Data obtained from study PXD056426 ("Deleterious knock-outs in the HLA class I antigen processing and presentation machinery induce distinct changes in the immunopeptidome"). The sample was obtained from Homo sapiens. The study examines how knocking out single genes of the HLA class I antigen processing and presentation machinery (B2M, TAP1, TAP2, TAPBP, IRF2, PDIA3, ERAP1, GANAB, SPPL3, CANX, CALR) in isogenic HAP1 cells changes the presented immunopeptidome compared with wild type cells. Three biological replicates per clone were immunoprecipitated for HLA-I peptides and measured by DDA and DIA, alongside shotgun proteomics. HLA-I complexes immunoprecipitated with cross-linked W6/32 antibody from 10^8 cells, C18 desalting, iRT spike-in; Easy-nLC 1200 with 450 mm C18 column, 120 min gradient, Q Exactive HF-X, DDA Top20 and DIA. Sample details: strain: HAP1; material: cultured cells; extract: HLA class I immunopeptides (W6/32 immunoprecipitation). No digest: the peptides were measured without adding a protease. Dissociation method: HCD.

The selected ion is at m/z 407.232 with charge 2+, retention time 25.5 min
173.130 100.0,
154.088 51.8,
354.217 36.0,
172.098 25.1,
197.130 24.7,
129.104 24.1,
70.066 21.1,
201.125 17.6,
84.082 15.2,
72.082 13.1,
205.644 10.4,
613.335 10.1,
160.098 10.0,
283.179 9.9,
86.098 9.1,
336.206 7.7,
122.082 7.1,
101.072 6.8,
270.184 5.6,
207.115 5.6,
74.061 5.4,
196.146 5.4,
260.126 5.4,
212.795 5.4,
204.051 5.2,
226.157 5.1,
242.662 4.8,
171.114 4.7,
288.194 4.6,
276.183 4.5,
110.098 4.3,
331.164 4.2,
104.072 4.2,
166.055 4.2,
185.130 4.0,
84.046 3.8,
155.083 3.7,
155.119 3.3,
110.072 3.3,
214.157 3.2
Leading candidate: TVGPKAPSG, highly likely, 90%
Theoretical neutral mass: 812.4392 Da; Share of listed intensity explained: 48%; Cleavages seen: 3 of 8; Protein: Histone H2AX (H2AX, P16104); Position in protein: 124-132; Order taken from the database: T1-V2, G3-K5, P7-G9
Interpreted peaks: 70.07 (imm(P)); 72.08 (imm(V)); 74.06 (a1); 84.08 (imm(K-NH3)); 173.13 (a2); 201.13 (b2); 260.13 (y3); 283.18 (internal-GPK); 331.16 (y4); 354.22 (internal-GPKA); 613.34 (y7)